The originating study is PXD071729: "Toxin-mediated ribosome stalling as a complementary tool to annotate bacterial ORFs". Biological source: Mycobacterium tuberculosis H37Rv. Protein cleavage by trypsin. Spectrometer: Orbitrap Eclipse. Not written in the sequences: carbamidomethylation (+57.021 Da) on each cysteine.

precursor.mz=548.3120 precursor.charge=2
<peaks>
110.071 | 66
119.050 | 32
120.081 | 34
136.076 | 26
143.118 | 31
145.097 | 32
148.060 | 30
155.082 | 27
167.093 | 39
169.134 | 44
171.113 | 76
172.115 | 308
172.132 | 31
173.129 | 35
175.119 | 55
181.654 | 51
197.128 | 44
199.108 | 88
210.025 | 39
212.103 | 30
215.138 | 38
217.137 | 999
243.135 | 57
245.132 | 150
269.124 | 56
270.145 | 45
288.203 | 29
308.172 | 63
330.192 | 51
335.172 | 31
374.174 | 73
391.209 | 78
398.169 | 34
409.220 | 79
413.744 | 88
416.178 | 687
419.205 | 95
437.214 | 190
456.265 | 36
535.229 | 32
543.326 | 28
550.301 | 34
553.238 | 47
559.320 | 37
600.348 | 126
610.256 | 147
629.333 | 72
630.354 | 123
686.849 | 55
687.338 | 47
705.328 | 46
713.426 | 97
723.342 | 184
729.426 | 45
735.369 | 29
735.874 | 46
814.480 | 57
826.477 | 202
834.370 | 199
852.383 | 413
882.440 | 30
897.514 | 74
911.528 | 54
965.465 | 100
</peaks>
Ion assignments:
  175.119 y1 +R
  559.320 y5
  630.354 y6 +A
  729.426 y7 +V
  826.477 y8 +P
  413.744 y8(2+)
  897.514 y9 +A
  199.108 b2 +TP
  270.145 b3 +A
  171.113 a2
Best hit: TPAPVAAEIAR
Confidence: 0.90
Modifications: none
Elemental formula: C48H82N14O15
Monoisotopic mass: 1094.6084 Da
Matched intensity: 13%
Backbone bonds with an ion: 6 of 10
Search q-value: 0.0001
Observed mass: 1094.609 Da
Probable co-eluting peptide: MIEIGHPGGGE (2+), giving y1 148.060, b2 245.132, b3 374.174, y5 416.178, y6 553.238, y7 610.256, y8 723.342, y9 852.383, y10 965.465